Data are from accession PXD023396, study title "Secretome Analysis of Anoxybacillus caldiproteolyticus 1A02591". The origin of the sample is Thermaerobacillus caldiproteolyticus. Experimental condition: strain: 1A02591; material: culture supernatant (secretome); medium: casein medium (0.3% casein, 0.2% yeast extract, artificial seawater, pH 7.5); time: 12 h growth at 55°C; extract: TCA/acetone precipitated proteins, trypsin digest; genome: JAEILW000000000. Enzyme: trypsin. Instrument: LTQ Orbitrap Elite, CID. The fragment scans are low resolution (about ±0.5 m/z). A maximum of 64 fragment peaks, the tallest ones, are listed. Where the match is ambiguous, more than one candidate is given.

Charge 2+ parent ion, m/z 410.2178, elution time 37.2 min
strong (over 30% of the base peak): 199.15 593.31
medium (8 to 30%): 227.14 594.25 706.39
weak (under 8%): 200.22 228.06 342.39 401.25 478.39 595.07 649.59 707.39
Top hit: IIDAMEK
Confidence: 98%
Monoisotopic mass: 818.4208 Da; Intensity explained: 95%; Source protein: Isocitrate dehydrogenase [NADP] (HNR31_000536, A0A7V9Z4B3); Location: 382-388; Precursor neutral mass: 818.421 Da
Annotation:
- 478.39: y4
- 593.31: y5
- 706.39: y6
- 227.14: b2
- 342.39: b3
- 199.15: a2
- 401.25: p-H2O 2+
- 594.25: y5 isotope
- 707.39: y6 isotope